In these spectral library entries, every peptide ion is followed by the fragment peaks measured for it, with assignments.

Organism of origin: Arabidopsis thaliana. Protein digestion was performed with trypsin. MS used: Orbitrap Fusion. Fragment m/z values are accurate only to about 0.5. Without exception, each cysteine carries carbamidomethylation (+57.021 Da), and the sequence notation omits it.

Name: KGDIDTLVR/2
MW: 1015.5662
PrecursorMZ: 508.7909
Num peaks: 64
129.13 188
168.33 23
175.12 125 y1
203.10 25
229.29 25
257.22 40 y2-NH3
274.41 33
284.19 72 b3-NH3
285.67 58
301.29 98 b3
346.20 35
353.14 30
356.47 36
386.32 32
387.24 29
398.25 26
399.34 37
417.27 49
429.38 52
447.51 35
470.52 26
475.16 23
488.30 357 y4
489.24 45 y4+i
490.52 39
492.09 51
499.21 24
500.29 202
501.18 47
502.17 33
504.40 44
505.37 27
512.33 36 b5-NH3
529.41 45 b5
568.27 26
586.43 25 y5-NH3
597.40 23
603.38 300 y5
604.49 43 y5+i
613.47 29
617.46 42
667.29 27
674.53 24
681.68 25
701.37 213
702.42 29
715.33 26
716.45 332 y6
717.44 130 y6+i
743.40 35 b7
813.43 40 y7-H2O
814.54 149 a8 or y7-NH3
815.50 32
831.50 240 y7
832.51 127 y7+i
843.63 28
870.56 30 y8-H2O
871.57 33 y8-NH3
888.50 999 y8
889.48 380 y8+i
890.17 31
898.57 126
916.51 30
917.63 35
Probability: 99%